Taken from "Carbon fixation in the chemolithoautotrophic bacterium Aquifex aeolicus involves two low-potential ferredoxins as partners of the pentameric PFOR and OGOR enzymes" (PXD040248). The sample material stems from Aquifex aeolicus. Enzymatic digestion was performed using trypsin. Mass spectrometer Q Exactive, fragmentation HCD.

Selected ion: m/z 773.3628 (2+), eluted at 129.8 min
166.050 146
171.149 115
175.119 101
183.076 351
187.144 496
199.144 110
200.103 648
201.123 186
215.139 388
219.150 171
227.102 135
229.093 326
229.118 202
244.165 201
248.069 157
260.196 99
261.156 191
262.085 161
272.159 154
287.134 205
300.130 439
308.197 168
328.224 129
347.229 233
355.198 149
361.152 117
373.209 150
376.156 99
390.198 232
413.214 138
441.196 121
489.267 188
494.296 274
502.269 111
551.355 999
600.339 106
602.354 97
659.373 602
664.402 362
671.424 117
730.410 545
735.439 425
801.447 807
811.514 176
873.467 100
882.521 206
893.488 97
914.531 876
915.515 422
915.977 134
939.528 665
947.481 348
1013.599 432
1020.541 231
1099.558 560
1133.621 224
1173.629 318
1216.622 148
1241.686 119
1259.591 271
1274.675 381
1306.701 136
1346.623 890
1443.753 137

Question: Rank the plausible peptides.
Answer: {"AQSC[+57.0215]C[+57.0215]GFAGLFSIK": 0.99}

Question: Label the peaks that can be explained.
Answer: 1346.62 = y12, 939.53 = y9, 200.10 = b2, 1099.56 = y10, 735.44 = y7, 664.40 = y6, 183.08 = b2-NH3, 494.30 = y4, 1259.59 = y11, 347.23 = y3, 287.13 = b3, 260.20 = y2

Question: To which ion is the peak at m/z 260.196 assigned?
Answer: Peak m/z 260.196 -> y2: the last 2 residues (IK), charge 1+.

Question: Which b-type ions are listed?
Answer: b2 and b3.

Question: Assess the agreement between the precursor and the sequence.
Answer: Theoretical m/z 773.3631; mass error -0.3 ppm.

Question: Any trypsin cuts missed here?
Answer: Missed cleavages: none.